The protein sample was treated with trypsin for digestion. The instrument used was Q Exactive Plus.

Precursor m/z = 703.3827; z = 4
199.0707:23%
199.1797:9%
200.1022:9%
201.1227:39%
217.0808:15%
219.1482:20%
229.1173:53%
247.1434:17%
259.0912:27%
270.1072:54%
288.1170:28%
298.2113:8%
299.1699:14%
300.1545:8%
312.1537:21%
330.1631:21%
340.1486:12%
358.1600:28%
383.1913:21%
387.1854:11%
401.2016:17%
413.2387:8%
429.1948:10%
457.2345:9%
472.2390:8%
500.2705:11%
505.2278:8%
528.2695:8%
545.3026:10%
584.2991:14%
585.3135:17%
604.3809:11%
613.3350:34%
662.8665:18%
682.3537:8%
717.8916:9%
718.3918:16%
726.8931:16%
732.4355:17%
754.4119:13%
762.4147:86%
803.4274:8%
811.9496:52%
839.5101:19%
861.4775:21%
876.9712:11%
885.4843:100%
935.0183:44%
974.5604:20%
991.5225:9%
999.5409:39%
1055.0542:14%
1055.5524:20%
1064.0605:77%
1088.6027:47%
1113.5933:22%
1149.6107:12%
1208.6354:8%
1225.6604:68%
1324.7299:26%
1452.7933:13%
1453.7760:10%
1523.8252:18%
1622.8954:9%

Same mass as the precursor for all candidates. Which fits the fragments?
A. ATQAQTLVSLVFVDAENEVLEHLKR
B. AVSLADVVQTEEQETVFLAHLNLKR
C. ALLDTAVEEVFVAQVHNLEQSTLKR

ALLDTAVEEVFVAQVHNLEQSTLKR, option C.

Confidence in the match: confident, 99%
Ions assigned: 199.0707 is DT-18 internal | 200.1022 is AQ internal | 201.1227 is LD-28 internal | 217.0808 is DT internal | 219.1482 is VF-28 internal | 229.1173 is LD internal | 247.1434 is VF internal | 259.0912 is EE internal | 270.1072 is DTA-18 internal | 288.1170 is DTA internal | 298.2113 is b3 | 299.1699 is VAQ internal | 300.1545 is AVE internal | 312.1537 is LDT-18 internal | 330.1631 is LDT internal | 340.1486 is VEE-18 internal | 358.1600 is VEE internal | 387.1854 is DTAV internal | 401.2016 is LDTA internal | 413.2387 is b4 | 429.1948 is AVEE internal | 505.2278 is EEVF internal | 604.3809 is y5 | 613.3350 is y10(2+) | 662.8665 is y11(2+) | 717.8916 is y12-18(2+) | 726.8931 is y12(2+) | 732.4355 is y6 | 762.4147 is y13(2+) | 811.9496 is y14(2+) | 861.4775 is y7 | 876.9712 is y15-17(2+) | 885.4843 is y15(2+) | 935.0183 is y16(2+) | 974.5604 is y8 | 999.5409 is y17(2+) | 1055.0542 is y18-18(2+) | 1055.5524 is y18-17(2+) | 1064.0605 is y18(2+) | 1088.6027 is y9 | 1113.5933 is y19(2+) | 1208.6354 is y10-17 | 1225.6604 is y10 | 1324.7299 is y11 | 1452.7933 is y12 | 1523.8252 is y13 | 1622.8954 is y14